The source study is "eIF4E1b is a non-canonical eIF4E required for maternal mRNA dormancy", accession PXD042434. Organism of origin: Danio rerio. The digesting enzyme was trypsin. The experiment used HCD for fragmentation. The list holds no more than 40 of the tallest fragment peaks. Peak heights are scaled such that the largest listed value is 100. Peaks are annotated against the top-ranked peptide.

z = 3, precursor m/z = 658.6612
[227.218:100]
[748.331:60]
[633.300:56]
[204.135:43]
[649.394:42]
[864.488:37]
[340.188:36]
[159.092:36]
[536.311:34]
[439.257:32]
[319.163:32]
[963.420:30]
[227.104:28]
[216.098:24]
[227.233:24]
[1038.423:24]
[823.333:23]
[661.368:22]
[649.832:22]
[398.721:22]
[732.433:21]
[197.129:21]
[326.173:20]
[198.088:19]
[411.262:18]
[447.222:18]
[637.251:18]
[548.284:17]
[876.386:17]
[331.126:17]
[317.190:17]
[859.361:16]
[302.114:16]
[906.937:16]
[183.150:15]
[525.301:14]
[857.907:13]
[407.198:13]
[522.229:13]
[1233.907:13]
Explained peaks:
| m/z | ion |
|---|---|
| 204.135 | y2 |
| 319.163 | y3 |
| 447.222 | y4 |
| 633.300 | y5 |
| 748.331 | y6 |
| 876.386 | y7 |
| 963.420 | y8 |
| 197.129 | b2 |
| 326.173 | b3 |
| 439.257 | b4 |
| 536.311 | b5 |
| 649.394 | b6 |
| 864.488 | b8 |
| 859.361 | y7-NH3 |
| 732.433 | b7-H2O |
| 411.262 | a4 |
| 198.088 | internal-TN-H2O |
| 216.098 | internal-TN |
| 227.104 | internal-PE |
| 302.114 | internal-DW |
| 331.126 | internal-SQD |
| 340.188 | internal-PEL |
| 159.092 | immonium W |
Call: VPELPITNFSQDWQDGK
Match confidence: 98%
Elemental formula: C89H132N22O29; Theoretical neutral mass: 1972.9531 Da; Backbone bonds with an ion: 13 of 16; Protein match: Filamin B, beta (actin-binding protein 278) (flnbb, F1QGL5); Protein positions: 160-176; Measured neutral mass: 1972.962 Da; Order taken from the database: V1-P2, T7-N8, G16-K17